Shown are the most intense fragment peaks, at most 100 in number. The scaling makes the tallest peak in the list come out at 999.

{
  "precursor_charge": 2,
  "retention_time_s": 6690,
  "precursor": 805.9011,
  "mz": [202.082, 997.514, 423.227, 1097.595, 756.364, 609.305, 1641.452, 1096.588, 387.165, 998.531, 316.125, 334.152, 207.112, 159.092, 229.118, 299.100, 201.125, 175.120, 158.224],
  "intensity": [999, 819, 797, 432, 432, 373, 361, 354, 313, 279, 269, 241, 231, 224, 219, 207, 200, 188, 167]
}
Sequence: SNNAQVLQFWFEK
Probability: 99%
PTMs: none; Elemental formula: C75H107N19O21; Share of listed intensity explained: 73%; Bonds covered: 8 of 12; Precursor neutral mass: 1609.788 Da
Peak identities: immonium W = 159.092; b2 = 202.082; b3-NH3 = 299.100; b3 = 316.125; b4 = 387.165; y3 = 423.227; y4 = 609.305; y5 = 756.364; y7 = 997.514; y8 = 1096.588; y8+i = 1097.595

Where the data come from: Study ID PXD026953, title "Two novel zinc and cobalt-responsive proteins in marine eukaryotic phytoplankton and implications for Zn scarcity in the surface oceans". Experimental condition: organism: Thalassiosira pseudonana; strain: CCMP1335; material: whole cells; treatment: cobalt added (no zinc); time: log phase; medium: EDTA-buffered trace metal seawater medium. Proteolytic enzyme: trypsin. Which instrument? Q Exactive.